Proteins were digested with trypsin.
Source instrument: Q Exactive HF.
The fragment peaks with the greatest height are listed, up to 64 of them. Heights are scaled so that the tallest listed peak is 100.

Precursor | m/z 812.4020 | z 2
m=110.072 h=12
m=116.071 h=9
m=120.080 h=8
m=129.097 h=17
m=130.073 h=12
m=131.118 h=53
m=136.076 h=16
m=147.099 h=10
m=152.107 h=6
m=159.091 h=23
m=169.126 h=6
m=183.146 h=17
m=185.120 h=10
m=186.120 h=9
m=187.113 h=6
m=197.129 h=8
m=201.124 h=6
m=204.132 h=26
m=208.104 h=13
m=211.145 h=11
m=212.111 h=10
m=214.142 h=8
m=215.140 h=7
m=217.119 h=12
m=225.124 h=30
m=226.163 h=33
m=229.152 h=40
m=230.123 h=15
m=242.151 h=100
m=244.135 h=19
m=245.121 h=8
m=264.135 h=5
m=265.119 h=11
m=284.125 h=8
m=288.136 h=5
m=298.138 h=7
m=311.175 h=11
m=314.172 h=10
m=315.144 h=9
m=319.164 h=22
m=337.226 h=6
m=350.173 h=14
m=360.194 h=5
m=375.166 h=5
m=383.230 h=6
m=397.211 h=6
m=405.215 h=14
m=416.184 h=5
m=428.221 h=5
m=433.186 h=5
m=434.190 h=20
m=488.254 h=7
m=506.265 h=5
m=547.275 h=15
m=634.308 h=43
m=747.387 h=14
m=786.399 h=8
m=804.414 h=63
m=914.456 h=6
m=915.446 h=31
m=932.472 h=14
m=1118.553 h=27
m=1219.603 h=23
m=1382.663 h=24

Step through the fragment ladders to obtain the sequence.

The precursor at m/z 812.4020 with charge 2+ has a neutral mass of 1622.789 Da.

y ladder, starting at 19.018 for water plus a proton, read from the C-terminus:
y2 204.132: +185.114 = perhaps G + K (order unknown)
y3 319.164: +115.032 = D
y4 434.190: +115.026 = D
y5 547.275: +113.085 = L/I
y6 634.308: +87.033 = S
y7 747.387: +113.079 = L/I
y8 804.414: +57.027 = G
y9 932.472: +128.058 = Q
y10 1118.553: +186.081 = W
y11 1219.603: +101.050 = T
y12 1382.663: +163.060 = Y
Taking the last y ion from MH+ leaves 241.13 = perhaps L/I + Q (order unknown)

For the b series, read from the N-terminus and start from a proton (1.007):
b2 242.151: +241.144 = perhaps L/I + Q (order unknown)
b3 405.215: +163.064 = Y
b4 506.265: +101.050 = T

The steps fix [241.144 Da]YTWQGLSLDD[185.114 Da], where a mass stands for residues that they leave open. Each L may be isoleucine.

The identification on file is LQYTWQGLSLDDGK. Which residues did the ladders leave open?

LQ accounts for the 241.144 gap (calc. 241.143).
GK accounts for the 185.114 gap (calc. 185.116).
Total: 1622.794 Da calculated, 1622.789 Da from the precursor.

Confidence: 0.99
Matched peaks:
b2 242.151
y8 804.414
y6 634.308
y9-NH3 915.446
b2-NH3 225.124
y10 1118.553
y2 204.132
y12 1382.663
imm(W) 159.091
y11 1219.603
y3 319.164
y4 434.190
imm(Y) 136.076
y5 547.275
y9 932.472
b3 405.215
y7 747.387
internal-YT 265.119
internal-WQ 315.144
y8-H2O 786.399
b4-H2O 488.254
y9-H2O 914.456
internal-LS 201.124
y4-H2O 416.184
internal-TW 288.136
b4 506.265